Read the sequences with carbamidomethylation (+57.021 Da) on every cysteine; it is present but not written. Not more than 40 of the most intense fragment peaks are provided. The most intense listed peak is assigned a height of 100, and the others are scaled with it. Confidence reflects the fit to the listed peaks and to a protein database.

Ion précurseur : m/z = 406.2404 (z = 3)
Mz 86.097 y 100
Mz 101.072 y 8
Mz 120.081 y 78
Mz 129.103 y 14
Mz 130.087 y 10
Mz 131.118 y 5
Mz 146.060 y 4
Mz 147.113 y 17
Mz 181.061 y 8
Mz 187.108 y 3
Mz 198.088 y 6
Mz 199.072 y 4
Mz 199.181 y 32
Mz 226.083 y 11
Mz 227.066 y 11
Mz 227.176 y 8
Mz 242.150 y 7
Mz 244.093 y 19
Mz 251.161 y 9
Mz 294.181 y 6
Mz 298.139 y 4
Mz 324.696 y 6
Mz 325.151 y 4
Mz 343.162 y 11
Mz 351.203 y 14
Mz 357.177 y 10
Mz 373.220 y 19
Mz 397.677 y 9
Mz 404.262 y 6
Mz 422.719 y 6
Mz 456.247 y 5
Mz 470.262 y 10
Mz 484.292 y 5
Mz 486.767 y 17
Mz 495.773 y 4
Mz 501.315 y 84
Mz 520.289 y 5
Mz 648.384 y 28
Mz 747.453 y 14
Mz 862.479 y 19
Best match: IIQDVFPTRK
P(correct): 0.99
Molecular formula: C56H93N15O15
Calculated mass: 1215.6976 Da
Mass error: +1.5 ppm
Intensity explained: 81%
Backbone bonds with an ion: 7 of 9
Species: Segatella baroniae
Residues the ladder does not order: T8-R9
Peak labels:
  147.113 y1
  404.262 y3
  501.315 y4
  251.161 y4²⁺
  648.384 y5
  324.696 y5²⁺
  747.453 y6
  862.479 y7
  495.773 y8²⁺
  227.176 b2
  470.262 b4
  129.103 y1-H2O
  130.087 y1-NH3
  484.292 y4-NH3
  486.767 y8-H2O²⁺
  199.181 a2
  242.150 IQ internal
  244.093 QD internal
  343.162 QDV internal
  357.177 IQD internal
  456.247 IQDV internal
  86.097 imm(L/I)
  101.072 imm(Q)
  120.081 imm(F)

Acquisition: Sample source (organism): Segatella baroniae B14. The digestion used trypsin. Spectra from Q Exactive HF, fragmentation method HCD.